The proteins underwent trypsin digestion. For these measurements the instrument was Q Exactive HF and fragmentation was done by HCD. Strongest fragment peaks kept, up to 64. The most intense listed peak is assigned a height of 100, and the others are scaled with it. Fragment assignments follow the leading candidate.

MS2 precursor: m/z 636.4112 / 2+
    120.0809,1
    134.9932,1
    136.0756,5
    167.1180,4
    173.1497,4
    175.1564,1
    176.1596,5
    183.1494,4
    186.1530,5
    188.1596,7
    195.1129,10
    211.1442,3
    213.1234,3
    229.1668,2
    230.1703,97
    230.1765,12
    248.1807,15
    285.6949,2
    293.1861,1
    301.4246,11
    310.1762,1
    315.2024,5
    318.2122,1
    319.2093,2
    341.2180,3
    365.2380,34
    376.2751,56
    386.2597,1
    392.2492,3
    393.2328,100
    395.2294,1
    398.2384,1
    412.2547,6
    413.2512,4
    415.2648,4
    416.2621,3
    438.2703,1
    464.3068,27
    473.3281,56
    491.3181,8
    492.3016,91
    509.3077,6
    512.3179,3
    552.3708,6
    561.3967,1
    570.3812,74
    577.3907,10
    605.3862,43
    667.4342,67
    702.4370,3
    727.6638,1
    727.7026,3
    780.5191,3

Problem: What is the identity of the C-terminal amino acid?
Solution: Residue: lysine (K).

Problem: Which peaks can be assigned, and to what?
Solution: [(393.2328, "b1"), (230.1703, "whole tag"), (492.3016, "b2"), (570.3812, "y3"), (667.4342, "y4"), (376.2751, "y1"), (473.3281, "y2"), (605.3862, "b3"), (365.2380, "a1"), (464.3068, "a2"), (195.1129, "internal PP"), (577.3907, "a3"), (552.3708, "y3-18"), (136.0756, "imm. Y"), (167.1180, "internal PP-28"), (183.1494, "internal LP-28"), (780.5191, "y5"), (211.1442, "internal LP"), (702.4370, "b4")]

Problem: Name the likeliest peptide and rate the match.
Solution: (+229.16)-YVLPPPK(+229.16) (prob. 99%)

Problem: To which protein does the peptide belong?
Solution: Transmembrane protein 185A (Tmem185a, A2AF53), residues 337 to 343.

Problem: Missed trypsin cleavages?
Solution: None present.